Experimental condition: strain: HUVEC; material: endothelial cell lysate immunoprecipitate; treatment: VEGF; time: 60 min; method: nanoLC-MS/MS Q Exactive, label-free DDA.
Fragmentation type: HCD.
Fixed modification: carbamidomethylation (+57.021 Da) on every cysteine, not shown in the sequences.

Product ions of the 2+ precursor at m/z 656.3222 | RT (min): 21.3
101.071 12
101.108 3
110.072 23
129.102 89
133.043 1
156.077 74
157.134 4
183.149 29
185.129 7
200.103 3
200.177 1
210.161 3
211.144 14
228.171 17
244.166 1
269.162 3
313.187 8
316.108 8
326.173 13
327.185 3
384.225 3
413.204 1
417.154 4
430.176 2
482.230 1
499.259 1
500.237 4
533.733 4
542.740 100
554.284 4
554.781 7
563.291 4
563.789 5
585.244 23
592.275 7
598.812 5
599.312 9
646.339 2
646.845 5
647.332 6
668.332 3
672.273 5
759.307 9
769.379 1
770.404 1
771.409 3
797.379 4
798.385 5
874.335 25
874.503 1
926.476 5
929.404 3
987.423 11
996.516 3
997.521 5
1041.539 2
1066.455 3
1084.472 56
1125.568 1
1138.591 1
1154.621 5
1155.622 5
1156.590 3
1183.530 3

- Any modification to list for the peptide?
  No reportable modification.

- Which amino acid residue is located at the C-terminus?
  H, that is, histidine.

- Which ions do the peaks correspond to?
  m/z 156.077: y1
m/z 316.108: y2
m/z 417.154: y3
m/z 585.244: y5
m/z 672.273: y6
m/z 759.307: y7
m/z 874.335: y8
m/z 987.423: y9
m/z 1084.472: y10
m/z 542.740: y10++
m/z 1183.530: y11
m/z 592.275: y11++
m/z 228.171: b2
m/z 1066.455: y10-H2O
m/z 533.733: y10-H2O++
m/z 210.161: b2-H2O
m/z 211.144: b2-NH3
m/z 101.108: a1
m/z 200.177: a2
m/z 326.173: internal PLD
m/z 413.204: internal PLDS
m/z 430.176: internal PATC
m/z 500.237: internal PLDSS
m/z 110.072: Imm-H
m/z 133.043: Imm-C(cam)

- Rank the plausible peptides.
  {"KVPLDSSPATCH": "99%"}
Probable second peptide in the scan: LAQAKEENVGLH (2+, m/z 654.85): b2 185.129, y2 269.162, b3 313.187, b4 384.225, y6 668.332, b7 770.404, y7 797.379, y9 996.516